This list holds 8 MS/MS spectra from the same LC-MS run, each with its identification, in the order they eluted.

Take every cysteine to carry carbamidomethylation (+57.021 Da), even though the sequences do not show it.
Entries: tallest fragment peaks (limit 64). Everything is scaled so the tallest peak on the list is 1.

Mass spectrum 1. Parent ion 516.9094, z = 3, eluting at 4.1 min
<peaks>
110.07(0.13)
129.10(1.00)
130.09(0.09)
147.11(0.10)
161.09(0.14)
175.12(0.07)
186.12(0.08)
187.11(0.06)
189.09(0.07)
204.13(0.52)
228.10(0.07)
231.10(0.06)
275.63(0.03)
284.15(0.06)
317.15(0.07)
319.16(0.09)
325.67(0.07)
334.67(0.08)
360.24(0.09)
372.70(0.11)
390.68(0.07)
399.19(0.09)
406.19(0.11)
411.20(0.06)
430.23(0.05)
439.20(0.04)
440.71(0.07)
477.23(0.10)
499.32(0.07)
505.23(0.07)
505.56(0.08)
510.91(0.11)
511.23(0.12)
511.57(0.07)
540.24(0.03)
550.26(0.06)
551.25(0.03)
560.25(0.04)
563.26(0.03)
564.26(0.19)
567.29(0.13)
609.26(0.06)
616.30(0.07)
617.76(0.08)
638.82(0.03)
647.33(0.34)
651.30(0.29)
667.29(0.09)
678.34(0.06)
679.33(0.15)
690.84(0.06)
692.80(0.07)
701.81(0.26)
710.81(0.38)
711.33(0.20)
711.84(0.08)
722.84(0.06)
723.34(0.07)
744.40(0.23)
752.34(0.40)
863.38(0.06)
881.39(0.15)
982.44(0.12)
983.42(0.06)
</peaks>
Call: KSVDHTETSSASDGK - 0.99
Mods: none
Chemical formula: C61H101N19O28
Precursor error: +0.0 ppm
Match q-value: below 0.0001
Observed mass: 1547.706 Da
Identified fragments:
147.11,y1
204.13,y2
319.16,y3
406.19,y4
477.23,y5
564.26,y6
651.30,y7
752.34,y8
881.39,y9
982.44,y10
560.25,y11²⁺
617.76,y12²⁺
667.29,y13²⁺
710.81,y14²⁺
430.23,b4
567.29,b5
284.15,b5²⁺
334.67,b6²⁺
399.19,b7²⁺
701.81,b14²⁺
129.10,y1-H2O
130.09,y1-NH3
186.12,y2-H2O
187.11,y2-NH3
863.38,y9-H2O
551.25,y11-H2O²⁺
609.26,y12-NH3²⁺
550.26,b5-NH3
275.63,b5-NH3²⁺
325.67,b6-H2O²⁺
390.68,b7-NH3²⁺
440.71,b8-H2O²⁺
563.26,b11-H2O²⁺
692.80,b14-H2O²⁺
510.91,precursor-H2O³⁺
511.23,precursor-NH3³⁺
161.09,internal TS-CO
189.09,internal TS
231.10,internal TE
439.20,internal SVDH
110.07,imm. H

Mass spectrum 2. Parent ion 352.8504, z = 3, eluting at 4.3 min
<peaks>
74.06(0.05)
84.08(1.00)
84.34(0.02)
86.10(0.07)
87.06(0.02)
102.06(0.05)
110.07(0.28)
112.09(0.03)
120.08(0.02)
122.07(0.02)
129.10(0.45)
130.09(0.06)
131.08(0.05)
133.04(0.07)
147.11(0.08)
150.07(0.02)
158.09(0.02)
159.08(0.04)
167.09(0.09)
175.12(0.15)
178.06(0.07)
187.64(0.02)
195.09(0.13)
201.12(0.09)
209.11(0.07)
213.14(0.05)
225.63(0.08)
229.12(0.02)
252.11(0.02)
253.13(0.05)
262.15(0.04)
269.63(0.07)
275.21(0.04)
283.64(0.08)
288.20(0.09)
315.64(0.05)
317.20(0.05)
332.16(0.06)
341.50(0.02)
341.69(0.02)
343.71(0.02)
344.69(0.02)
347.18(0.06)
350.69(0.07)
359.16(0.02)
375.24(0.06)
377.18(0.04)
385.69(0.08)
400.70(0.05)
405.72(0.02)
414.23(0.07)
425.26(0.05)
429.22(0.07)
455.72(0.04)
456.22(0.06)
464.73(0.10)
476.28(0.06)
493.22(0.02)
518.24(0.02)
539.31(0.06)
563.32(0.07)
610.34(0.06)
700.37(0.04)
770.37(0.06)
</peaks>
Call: KGTCANHIR - 0.99
Mods: only the fixed ones
Chemical formula: C42H73N17O13S
Precursor error: -0.1 ppm
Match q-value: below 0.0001
Taxon: Nasonia vitripennis
Observed mass: 1055.529 Da
Identified fragments:
175.12,y1
288.20,y2
425.26,y3
213.14,y3²⁺
539.31,y4
610.34,y5
770.37,y6
385.69,y6²⁺
464.73,y8²⁺
518.24,b5
158.09,y1-NH3
377.18,y6-NH3²⁺
455.72,y8-H2O²⁺
347.18,precursor-NH3³⁺
74.06,imm. T
84.08,imm. K-NH3
86.10,imm. L/I
87.06,imm. N
110.07,imm. H
112.09,imm. R-NH3
133.04,imm. C(cam)
Probably co-isolated: KTQHSTLSR/3 at m/z 353.20, with y2 262.15, y3 375.24, y4 476.28, y5 563.32, y6 700.37

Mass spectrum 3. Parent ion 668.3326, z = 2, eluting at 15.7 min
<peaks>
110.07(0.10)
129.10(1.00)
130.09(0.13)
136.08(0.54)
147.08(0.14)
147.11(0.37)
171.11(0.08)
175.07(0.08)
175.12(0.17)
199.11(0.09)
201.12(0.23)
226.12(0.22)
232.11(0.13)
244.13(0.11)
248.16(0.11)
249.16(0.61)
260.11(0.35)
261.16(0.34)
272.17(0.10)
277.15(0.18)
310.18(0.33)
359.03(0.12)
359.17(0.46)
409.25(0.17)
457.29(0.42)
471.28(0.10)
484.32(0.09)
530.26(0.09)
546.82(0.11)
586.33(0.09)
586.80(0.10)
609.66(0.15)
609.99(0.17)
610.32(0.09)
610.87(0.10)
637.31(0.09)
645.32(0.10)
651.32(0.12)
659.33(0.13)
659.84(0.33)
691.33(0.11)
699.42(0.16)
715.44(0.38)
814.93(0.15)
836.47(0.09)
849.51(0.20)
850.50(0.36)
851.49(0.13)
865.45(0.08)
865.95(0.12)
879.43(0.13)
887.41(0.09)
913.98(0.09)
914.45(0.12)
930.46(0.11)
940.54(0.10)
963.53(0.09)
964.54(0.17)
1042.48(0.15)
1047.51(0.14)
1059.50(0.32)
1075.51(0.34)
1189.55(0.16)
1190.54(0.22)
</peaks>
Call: YLEERPASENK - 0.99
Mods: none
Chemical formula: C57H90N16O21
Precursor error: +3.0 ppm
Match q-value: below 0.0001
Taxon: Nasonia vitripennis
Observed mass: 1334.651 Da
Identified fragments:
147.11,y1
261.16,y2
645.32,y6
930.46,y8
1059.50,y9
530.26,y9²⁺
586.80,y10²⁺
277.15,b2
691.33,b5
1075.51,b9
1189.55,b10
129.10,y1-H2O
130.09,y1-NH3
244.13,y2-NH3
1042.48,y9-NH3
249.16,a2
1047.51,a9
659.33,precursor-H2O²⁺
136.08,imm. Y

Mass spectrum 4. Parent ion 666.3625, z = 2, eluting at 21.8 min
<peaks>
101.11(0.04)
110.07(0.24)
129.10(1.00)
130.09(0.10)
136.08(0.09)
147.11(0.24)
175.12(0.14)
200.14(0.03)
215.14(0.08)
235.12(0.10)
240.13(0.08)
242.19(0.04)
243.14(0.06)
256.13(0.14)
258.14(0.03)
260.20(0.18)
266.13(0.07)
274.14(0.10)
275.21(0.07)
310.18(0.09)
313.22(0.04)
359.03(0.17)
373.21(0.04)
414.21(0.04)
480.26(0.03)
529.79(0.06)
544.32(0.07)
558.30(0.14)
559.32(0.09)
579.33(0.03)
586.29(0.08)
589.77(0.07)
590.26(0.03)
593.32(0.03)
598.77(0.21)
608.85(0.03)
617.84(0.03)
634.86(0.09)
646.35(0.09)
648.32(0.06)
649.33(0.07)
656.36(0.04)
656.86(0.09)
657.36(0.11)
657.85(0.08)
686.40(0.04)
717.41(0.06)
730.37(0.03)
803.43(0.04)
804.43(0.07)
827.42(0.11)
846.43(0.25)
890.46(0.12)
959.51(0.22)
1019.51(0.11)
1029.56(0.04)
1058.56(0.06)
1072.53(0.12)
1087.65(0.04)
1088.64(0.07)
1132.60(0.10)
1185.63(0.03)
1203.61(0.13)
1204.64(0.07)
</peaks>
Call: KAIESAQSAADLK - 0.99
Mods: none
Chemical formula: C56H98N16O21
Precursor error: +0.9 ppm
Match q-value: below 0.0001
Observed mass: 1330.710 Da
Identified fragments:
147.11,y1
260.20,y2
803.43,y8
890.46,y9
1019.51,y10
1132.60,y11
1203.61,y12
200.14,b2
313.22,b3
1072.53,b11
1185.63,b12
593.32,b12²⁺
129.10,y1-H2O
130.09,y1-NH3
242.19,y2-H2O
101.11,a1
657.36,precursor-H2O²⁺
657.85,precursor-NH3²⁺

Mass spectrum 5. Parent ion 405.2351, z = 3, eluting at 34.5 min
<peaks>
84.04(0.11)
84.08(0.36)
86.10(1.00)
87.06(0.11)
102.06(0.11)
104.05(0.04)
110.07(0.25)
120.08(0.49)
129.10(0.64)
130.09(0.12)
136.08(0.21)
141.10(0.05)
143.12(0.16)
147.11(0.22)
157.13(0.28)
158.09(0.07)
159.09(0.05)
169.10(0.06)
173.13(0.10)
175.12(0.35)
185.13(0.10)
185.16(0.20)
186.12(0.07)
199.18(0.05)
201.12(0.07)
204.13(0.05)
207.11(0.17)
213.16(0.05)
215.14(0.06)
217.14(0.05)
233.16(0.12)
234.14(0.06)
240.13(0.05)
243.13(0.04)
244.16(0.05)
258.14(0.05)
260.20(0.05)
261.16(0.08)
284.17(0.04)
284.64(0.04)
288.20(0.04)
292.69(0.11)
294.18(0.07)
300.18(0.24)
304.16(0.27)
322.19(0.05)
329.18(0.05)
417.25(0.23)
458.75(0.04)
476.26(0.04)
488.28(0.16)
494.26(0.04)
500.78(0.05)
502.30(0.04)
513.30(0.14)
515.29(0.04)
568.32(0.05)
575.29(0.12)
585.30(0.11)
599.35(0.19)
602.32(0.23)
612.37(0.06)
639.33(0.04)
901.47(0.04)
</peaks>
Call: ALKEAVNALER - 0.99
Mods: none
Chemical formula: C52H92N16O17
Precursor error: +0.7 ppm
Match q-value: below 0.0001
Taxon: Nasonia vitripennis
Observed mass: 1212.683 Da
Identified fragments:
175.12,y1
304.16,y2
417.25,y3
488.28,y4
602.32,y5
901.47,y8
515.29,y9²⁺
185.13,b2
513.30,b5
612.37,b6
158.09,y1-NH3
585.30,y5-NH3
157.13,a2
329.18,internal KEA
84.04,imm. E-H2O
84.08,imm. K-NH3
86.10,imm. L/I
87.06,imm. N
102.06,imm. E

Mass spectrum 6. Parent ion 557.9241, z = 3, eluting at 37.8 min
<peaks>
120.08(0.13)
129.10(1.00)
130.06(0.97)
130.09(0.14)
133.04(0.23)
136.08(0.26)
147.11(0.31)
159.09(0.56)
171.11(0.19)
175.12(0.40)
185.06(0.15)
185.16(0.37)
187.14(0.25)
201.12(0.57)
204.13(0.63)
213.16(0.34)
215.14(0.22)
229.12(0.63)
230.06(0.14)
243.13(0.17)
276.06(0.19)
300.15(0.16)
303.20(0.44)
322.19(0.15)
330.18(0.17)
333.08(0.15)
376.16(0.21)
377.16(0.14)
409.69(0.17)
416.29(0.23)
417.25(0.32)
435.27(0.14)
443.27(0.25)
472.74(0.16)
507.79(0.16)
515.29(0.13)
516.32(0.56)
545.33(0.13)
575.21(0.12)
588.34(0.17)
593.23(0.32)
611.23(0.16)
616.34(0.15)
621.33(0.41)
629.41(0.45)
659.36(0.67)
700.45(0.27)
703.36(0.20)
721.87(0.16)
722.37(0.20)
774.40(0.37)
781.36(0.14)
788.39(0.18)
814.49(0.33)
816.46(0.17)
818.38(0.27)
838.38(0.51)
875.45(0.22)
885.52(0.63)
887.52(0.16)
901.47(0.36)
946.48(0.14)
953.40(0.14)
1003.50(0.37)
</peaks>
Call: EQHSEWTDNEIVGK - 0.99
Mods: none
Chemical formula: C71H106N20O27
Precursor error: -1.9 ppm
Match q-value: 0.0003
Taxon: Nasonia vitripennis
Observed mass: 1670.750 Da
Identified fragments:
147.11,y1
204.13,y2
303.20,y3
416.29,y4
545.33,y5
774.40,y7
875.45,y8
129.10,y1-H2O
130.09,y1-NH3
377.16,b3-H2O
593.23,b5-H2O
159.09,imm. W
Probably co-isolated: CDGCGEIFR/2 at m/z 557.23, with y1 175.12, b2 276.06, y2 322.19, b3 333.08, y3 435.27, y5 621.33, y6 781.36, y7 838.38

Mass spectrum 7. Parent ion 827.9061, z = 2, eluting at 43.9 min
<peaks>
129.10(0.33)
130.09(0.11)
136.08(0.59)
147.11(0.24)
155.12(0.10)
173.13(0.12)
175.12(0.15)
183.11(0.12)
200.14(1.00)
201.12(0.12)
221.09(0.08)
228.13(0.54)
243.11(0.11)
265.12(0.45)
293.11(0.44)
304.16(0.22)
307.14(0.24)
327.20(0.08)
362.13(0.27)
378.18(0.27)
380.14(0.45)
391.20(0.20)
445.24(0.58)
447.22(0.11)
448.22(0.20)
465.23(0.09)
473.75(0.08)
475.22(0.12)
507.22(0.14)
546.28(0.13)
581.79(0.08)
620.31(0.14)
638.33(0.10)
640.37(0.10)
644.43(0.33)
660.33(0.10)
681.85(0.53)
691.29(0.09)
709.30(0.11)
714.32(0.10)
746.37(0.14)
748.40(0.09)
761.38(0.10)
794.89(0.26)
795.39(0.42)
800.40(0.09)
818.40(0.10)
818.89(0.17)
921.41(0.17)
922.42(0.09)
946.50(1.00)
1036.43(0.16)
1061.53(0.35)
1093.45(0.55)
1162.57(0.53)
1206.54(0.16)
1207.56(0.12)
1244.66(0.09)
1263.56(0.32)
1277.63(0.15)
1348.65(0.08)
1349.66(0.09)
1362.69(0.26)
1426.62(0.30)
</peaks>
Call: YESLTDPTKLEACK - 0.99
Mods: only the fixed ones
Chemical formula: C71H115N17O26S
Precursor error: +3.4 ppm
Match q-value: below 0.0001
Taxon: Nasonia vitripennis
Observed mass: 1653.798 Da
Identified fragments:
147.11,y1
307.14,y2
378.18,y3
507.22,y4
620.31,y5
748.40,y6
946.50,y8
473.75,y8²⁺
1061.53,y9
1162.57,y10
581.79,y10²⁺
638.33,y11²⁺
1362.69,y12
681.85,y12²⁺
746.37,y13²⁺
293.11,b2
380.14,b3
709.30,b6
1277.63,b11
1348.65,b12
129.10,y1-H2O
130.09,y1-NH3
362.13,b3-H2O
475.22,b4-H2O
691.29,b6-H2O
265.12,a2
818.89,precursor-H2O²⁺
173.13,internal SL-CO
183.11,internal SL-H2O
201.12,internal SL
327.20,internal PTK
640.37,internal PTKLEA
136.08,imm. Y
Probably co-isolated: NIYGLGDCTNTPNSK/2 at m/z 827.38, with b2 228.13, b3 391.20, y4 445.24, b4 448.22, y5 546.28, y6 660.33, y7 761.38, y8 921.41, y9 1036.43, y10 1093.45, y11 1206.54, y12 1263.56, y13 1426.62

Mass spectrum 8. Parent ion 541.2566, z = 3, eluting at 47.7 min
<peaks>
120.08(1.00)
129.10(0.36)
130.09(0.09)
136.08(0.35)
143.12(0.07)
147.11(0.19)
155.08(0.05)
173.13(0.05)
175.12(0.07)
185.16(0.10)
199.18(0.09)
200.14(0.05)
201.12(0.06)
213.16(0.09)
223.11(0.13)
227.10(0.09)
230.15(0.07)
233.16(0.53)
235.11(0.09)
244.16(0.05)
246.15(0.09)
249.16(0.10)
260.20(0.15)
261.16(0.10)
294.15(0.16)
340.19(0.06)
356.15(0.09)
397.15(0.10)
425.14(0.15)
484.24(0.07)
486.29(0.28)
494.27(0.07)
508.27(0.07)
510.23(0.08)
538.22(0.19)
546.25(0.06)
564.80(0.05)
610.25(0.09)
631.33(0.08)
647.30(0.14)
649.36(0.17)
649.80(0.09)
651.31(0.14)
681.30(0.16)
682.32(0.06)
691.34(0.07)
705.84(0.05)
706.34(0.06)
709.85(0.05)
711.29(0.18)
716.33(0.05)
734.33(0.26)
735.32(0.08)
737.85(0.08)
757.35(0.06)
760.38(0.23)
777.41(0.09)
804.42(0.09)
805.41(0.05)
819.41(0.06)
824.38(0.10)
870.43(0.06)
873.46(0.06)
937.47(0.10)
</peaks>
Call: FLDDGHLITGSGDM[Oxidation]K - 0.99
Mods: oxidation on M14
Chemical formula: C69H108N18O25S
Precursor error: +1.6 ppm
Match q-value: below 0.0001
Taxon: Nasonia vitripennis
Observed mass: 1620.748 Da
Identified fragments:
147.11,y1
294.15,y2
610.25,y6
711.29,y7
824.38,y8
937.47,y9
681.30,y13²⁺
737.85,y14²⁺
261.16,b2
129.10,y1-H2O
130.09,y1-NH3
230.15,y2-CH4SO
546.25,y6-CH4SO
647.30,y7-CH4SO
760.38,y8-CH4SO
873.46,y9-CH4SO
705.84,y14-CH4SO²⁺
233.16,a2
425.14,internal DDGH
120.08,imm. F
706.34,y14-CH4SO²⁺ 13C

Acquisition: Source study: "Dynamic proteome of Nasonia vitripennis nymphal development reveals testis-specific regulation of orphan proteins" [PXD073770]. The sample originates from Nasonia vitripennis. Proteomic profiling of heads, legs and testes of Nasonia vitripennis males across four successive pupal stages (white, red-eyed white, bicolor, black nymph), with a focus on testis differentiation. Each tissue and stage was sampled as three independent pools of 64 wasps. Protein digestion was performed with trypsin. Tandem mass spectra were obtained on Q Exactive HF.